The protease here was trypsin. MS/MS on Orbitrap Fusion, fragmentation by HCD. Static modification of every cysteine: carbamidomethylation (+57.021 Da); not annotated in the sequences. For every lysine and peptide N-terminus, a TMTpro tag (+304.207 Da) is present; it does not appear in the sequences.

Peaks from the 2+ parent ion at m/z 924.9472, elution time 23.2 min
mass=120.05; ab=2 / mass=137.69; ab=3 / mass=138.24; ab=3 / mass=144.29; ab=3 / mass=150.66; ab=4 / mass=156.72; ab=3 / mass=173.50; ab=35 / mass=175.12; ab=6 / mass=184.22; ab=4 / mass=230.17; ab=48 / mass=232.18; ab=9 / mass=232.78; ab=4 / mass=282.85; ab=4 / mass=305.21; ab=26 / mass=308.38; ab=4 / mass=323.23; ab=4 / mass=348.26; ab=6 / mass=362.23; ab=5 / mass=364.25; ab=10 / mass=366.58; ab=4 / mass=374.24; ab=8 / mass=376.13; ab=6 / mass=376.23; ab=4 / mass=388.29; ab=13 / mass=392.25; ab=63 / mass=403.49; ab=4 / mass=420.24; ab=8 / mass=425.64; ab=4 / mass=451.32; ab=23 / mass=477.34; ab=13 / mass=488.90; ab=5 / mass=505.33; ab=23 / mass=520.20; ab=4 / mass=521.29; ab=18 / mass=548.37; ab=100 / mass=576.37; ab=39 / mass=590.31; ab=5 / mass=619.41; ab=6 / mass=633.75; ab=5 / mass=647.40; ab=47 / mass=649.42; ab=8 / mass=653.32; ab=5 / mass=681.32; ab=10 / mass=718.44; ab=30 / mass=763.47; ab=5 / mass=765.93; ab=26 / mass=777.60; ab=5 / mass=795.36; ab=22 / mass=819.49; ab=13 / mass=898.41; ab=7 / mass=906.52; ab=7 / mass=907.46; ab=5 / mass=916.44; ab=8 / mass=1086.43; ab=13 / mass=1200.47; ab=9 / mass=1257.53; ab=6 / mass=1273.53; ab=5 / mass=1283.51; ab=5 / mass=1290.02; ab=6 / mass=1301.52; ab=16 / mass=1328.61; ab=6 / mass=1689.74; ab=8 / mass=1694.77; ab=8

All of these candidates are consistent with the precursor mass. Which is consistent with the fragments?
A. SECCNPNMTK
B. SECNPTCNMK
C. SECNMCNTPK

C

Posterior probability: 0.99
Peak identities: whole tag = 305.21 | a1 = 364.25 | CNT internal = 376.13 | b1 = 392.25 | y1 = 451.32 | b2 = 521.29 | y2 = 548.37 | y3 = 649.42 | a3 = 653.32 | b3 = 681.32 | y4 = 763.47 | b4 = 795.36 | precursor-NH3(2+) = 916.44 | b6 = 1086.43 | b7 = 1200.47 | a8 = 1273.53 | b8-H2O = 1283.51 | b8 = 1301.52 | y8 = 1328.61